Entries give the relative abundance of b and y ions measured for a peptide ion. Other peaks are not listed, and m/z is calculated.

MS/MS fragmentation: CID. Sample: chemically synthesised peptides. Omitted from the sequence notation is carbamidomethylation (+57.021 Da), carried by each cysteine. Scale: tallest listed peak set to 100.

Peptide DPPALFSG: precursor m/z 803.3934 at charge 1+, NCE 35
728.361 | 53 = b7
688.366 | 4 = y7
641.329 | 100 = b6
591.314 | 62 = y6
494.261 | 45 = y5
423.224 | 1 = y4
381.177 | 9 = b4
310.140 | 2 = y3

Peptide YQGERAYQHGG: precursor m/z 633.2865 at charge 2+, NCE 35
996.453 | 82 = b8
974.444 | 28 = y9
917.422 | 2 = y8
868.395 | 22 = b7
788.380 | 9 = y7
705.331 | 6 = b6
595.771 | 70 = b10^2+
567.260 | 100 = b9^2+
561.242 | 5 = y5
551.755 | 9 = y10^2+
498.730 | 3 = b8^2+
487.726 | 10 = y9^2+
434.701 | 1 = b7^2+
398.178 | 2 = y4
349.151 | 1 = b3
292.129 | 7 = b2
270.120 | 20 = y3

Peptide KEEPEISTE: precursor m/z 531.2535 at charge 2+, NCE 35
914.447 | 25 = b8
813.399 | 26 = b7
804.362 | 4 = y7
726.367 | 100 = b6
675.320 | 40 = y6
613.283 | 13 = b5
578.267 | 1 = y5
457.727 | 3 = b8^2+
449.224 | 23 = y4
387.187 | 27 = b3
336.140 | 39 = y3
258.145 | 1 = b2
249.108 | 14 = y2

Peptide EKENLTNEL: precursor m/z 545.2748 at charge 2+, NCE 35
960.500 | 4 = y8
958.448 | 38 = b8
832.405 | 14 = y7
829.405 | 23 = b7
715.362 | 15 = b6
703.362 | 8 = y6
614.314 | 28 = b5
589.319 | 23 = y5
501.230 | 14 = b4
480.753 | 18 = y8^2+
479.727 | 73 = b8^2+
476.235 | 100 = y4
415.206 | 6 = b7^2+
387.187 | 7 = b3
375.187 | 34 = y3
358.185 | 8 = b6^2+
261.145 | 21 = y2
258.145 | 8 = b2

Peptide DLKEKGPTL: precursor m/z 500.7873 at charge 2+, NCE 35
869.473 | 1 = b8
772.456 | 22 = y7
671.372 | 2 = b6
644.361 | 42 = y6
614.351 | 6 = b5
515.319 | 11 = y5
486.256 | 7 = b4
443.274 | 100 = y8^2+
435.240 | 6 = b8^2+
387.224 | 71 = y4
384.716 | 1 = b7^2+
357.213 | 2 = b3
330.202 | 3 = y3
233.150 | 2 = y2
229.118 | 4 = b2

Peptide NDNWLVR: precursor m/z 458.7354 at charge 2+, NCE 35
802.421 | 13 = y6
742.352 | 28 = b6
687.394 | 100 = y5
643.283 | 25 = b5
573.351 | 64 = y4
530.199 | 30 = b4
401.714 | 64 = y6^2+
387.271 | 59 = y3
344.120 | 43 = b3
274.187 | 48 = y2
230.077 | 52 = b2
175.119 | 52 = y1

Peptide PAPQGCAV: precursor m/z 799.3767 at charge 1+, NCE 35
702.324 | 3 = y7
682.298 | 15 = b7
631.287 | 100 = y6
611.261 | 7 = b6
451.230 | 2 = b5
394.208 | 2 = b4

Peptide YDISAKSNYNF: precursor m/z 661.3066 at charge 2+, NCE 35
1158.543 | 10 = y10
1156.527 | 17 = b10
1043.516 | 57 = y9
1042.484 | 55 = b9
930.432 | 81 = y8
879.421 | 18 = b8
843.400 | 34 = y7
772.362 | 41 = y6
765.378 | 17 = b7
678.346 | 13 = b6
644.267 | 100 = y5
579.775 | 75 = y10^2+
578.767 | 95 = b10^2+
557.235 | 7 = y4
550.251 | 24 = b5
522.261 | 33 = y9^2+
479.214 | 22 = b4
443.193 | 9 = y3
440.214 | 6 = b8^2+
392.182 | 22 = b3
386.685 | 4 = y6^2+
383.193 | 1 = b7^2+
280.129 | 26 = y2
279.098 | 34 = b2

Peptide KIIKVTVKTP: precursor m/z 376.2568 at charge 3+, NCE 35
782.550 | 14 = b7
545.329 | 29 = y5
506.350 | 100 = b9^2+
499.834 | 93 = y9^2+
483.365 | 36 = b4
455.826 | 86 = b8^2+
444.282 | 21 = y4
443.292 | 50 = y8^2+
355.270 | 14 = b3
345.213 | 7 = y3
322.703 | 21 = y6^2+
291.721 | 14 = b5^2+
273.168 | 14 = y5^2+
242.186 | 14 = b2
217.118 | 14 = y2
116.071 | 43 = y1

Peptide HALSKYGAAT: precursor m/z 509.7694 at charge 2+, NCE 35
899.473 | 4 = b9
881.473 | 39 = y9
828.436 | 6 = b8
810.436 | 100 = y8
757.399 | 2 = b7
700.378 | 3 = b6
697.352 | 39 = y7
610.320 | 7 = y6
537.314 | 6 = b5
482.225 | 26 = y5
450.240 | 56 = b9^2+
441.240 | 44 = y9^2+
414.722 | 15 = b8^2+
409.219 | 5 = b4
405.721 | 5 = y8^2+
379.203 | 3 = b7^2+
350.692 | 1 = b6^2+
349.179 | 1 = y7^2+
322.187 | 12 = b3
319.161 | 1 = y4
305.663 | 4 = y6^2+
209.103 | 54 = b2
191.103 | 1 = y2

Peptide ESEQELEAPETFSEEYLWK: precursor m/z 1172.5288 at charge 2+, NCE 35
1898.781 | 1 = b16
1741.832 | 5 = y14
1735.718 | 1 = b15
1628.748 | 14 = y13
1499.705 | 41 = y12
1428.668 | 100 = y11
1390.601 | 4 = b12
1331.615 | 2 = y10
1243.532 | 1 = b11
1202.573 | 5 = y9
1142.485 | 3 = b10
1101.525 | 5 = y8
999.970 | 3 = y16^2+
954.457 | 9 = y7
916.389 | 23 = b8
871.420 | 2 = y14^2+
867.425 | 2 = y6
845.352 | 9 = b7
738.382 | 2 = y5
716.310 | 6 = b6
609.340 | 3 = y4
603.226 | 3 = b5
474.183 | 1 = b4
446.276 | 2 = y3

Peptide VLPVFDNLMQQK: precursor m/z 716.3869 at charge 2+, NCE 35
1285.661 | 1 = b11
1219.614 | 5 = y10
1157.602 | 1 = b10
1122.561 | 1 = y9
1029.544 | 2 = b9
1023.493 | 5 = y8
898.503 | 2 = b8
876.424 | 3 = y7
761.397 | 2 = y6
671.376 | 1 = b6
666.853 | 1 = y11^2+
610.311 | 100 = y10^2+
561.784 | 3 = y9^2+
556.349 | 1 = b5
534.270 | 3 = y4
403.230 | 2 = y3

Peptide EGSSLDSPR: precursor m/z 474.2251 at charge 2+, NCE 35
761.379 | 2 = y7
676.278 | 2 = b7
674.347 | 6 = y6
589.246 | 16 = b6
587.315 | 16 = y5
409.704 | 12 = y8^2+
381.193 | 5 = y7^2+
359.204 | 100 = y3
337.677 | 2 = y6^2+
274.103 | 2 = b3
272.172 | 24 = y2
175.119 | 7 = y1

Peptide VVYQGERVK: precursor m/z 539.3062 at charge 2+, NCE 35
978.537 | 3 = y8
931.500 | 11 = b8
879.468 | 41 = y7
832.431 | 6 = b7
716.405 | 22 = y6
676.330 | 4 = b6
588.346 | 39 = y5
531.325 | 4 = y4
490.266 | 28 = b4
466.253 | 4 = b8^2+
440.238 | 100 = y7^2+
416.719 | 3 = b7^2+
402.282 | 13 = y3
362.207 | 3 = b3
358.706 | 3 = y6^2+
246.181 | 1 = y2
199.144 | 8 = b2